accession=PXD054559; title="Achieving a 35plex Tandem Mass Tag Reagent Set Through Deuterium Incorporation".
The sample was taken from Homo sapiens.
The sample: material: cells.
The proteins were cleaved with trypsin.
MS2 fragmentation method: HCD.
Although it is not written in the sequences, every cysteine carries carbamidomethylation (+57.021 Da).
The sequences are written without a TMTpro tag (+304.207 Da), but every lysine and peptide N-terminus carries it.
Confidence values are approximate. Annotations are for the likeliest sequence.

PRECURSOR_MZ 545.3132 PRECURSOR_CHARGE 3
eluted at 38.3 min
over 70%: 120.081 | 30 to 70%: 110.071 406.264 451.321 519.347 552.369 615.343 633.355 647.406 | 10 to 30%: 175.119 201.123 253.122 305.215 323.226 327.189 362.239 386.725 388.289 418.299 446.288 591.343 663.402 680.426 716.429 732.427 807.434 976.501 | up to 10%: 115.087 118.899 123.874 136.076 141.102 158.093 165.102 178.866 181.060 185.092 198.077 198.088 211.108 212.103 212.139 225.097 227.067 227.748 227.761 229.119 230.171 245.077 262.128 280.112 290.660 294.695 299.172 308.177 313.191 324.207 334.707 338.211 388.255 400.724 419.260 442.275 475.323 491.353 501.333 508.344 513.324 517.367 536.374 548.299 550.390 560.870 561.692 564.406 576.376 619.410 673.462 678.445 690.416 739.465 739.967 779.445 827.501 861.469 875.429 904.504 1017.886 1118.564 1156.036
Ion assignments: 451.32 (y1); 552.37 (y2); 680.43 (y3); 827.50 (y4); 406.26 (b1); 519.35 (b2); 647.41 (b3); 807.43 (b4); 663.40 (y3-NH3); 501.33 (b2-H2O); 491.35 (a2); 619.41 (a3); 779.45 (a4); 120.08 (imm F); 305.22 (tag ion)
Proposed peptides: {"TLQCFQTK": 0.99}
PTMs: only the fixed ones
Calculated monoisotopic mass: 1632.9155 Da
Matched intensity: 40%
Cleavages seen: 7 of 7
Protein: BRCA2-interacting transcriptional repressor EMSY (EMSY, Q7Z589)
Location: 968-975